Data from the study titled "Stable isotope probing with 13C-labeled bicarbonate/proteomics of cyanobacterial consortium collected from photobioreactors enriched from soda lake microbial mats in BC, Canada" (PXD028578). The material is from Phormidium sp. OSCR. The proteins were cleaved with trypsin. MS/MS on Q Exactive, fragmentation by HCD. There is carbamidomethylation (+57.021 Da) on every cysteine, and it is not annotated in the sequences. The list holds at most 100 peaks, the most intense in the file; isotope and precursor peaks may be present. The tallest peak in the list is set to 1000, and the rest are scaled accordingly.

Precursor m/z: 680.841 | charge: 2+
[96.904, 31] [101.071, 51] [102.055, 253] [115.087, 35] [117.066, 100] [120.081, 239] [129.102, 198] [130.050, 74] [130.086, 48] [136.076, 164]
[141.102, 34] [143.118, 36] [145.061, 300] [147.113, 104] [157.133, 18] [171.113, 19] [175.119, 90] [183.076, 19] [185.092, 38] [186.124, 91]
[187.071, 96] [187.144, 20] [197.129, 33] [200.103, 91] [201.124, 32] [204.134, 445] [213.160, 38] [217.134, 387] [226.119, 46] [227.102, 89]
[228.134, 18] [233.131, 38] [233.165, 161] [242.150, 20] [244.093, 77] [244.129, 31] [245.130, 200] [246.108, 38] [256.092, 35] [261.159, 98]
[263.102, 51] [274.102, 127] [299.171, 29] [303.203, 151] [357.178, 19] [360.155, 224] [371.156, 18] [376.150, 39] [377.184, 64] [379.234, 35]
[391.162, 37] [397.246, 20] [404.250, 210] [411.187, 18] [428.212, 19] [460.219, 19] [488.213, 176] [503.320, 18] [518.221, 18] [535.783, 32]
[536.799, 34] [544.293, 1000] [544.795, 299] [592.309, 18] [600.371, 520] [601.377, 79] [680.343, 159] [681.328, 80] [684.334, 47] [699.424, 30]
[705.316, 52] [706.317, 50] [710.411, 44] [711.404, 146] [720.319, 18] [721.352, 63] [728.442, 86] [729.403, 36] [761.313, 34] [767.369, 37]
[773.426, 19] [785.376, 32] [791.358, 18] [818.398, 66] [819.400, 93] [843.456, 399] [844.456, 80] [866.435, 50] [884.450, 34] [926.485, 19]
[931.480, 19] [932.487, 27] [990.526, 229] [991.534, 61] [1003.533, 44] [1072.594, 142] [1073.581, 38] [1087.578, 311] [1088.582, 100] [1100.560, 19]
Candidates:
1. TGDPFDQPVTVGK - 99%
Modifications: none | Chemical formula: C60H93N15O21 | Share of listed intensity explained: 65% | Cleavages seen: 9 of 12 | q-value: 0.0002 | Neutral mass: 1359.667 Da | Residues the ladder does not order: T1-D3, D6-Q7
Fragment ions: y1 = 147.11, y2 = 204.13, y3 = 303.20, y4 = 404.25, y5 = 503.32, y6 = 600.37, y8 = 843.46, y9 = 990.53, y10 = 1087.58, y10²⁺ = 544.29, b3 = 274.10, b4 = 371.16, b5 = 518.22, b7 = 761.31, y1-H2O = 129.10, y1-NH3 = 130.09, y2-H2O = 186.12, y7-NH3 = 711.40, y10-NH3²⁺ = 535.78, b3-H2O = 256.09, a3 = 246.11, PV internal = 197.13, VT internal = 201.12, PF-CO internal = 217.13, QP internal = 226.12, DQ internal = 244.09, PF internal = 245.13, FD internal = 263.10, DPF internal = 360.16, FDQ internal = 391.16, PVTV internal = 397.25, PFDQ internal = 488.21, PFDQPV internal = 684.33, Imm-Q = 101.07, Imm-F = 120.08, y10²⁺ M+1 = 544.80, y6 M+1 = 601.38, y8 M+1 = 844.46, y9 M+1 = 991.53, y10 M+1 = 1088.58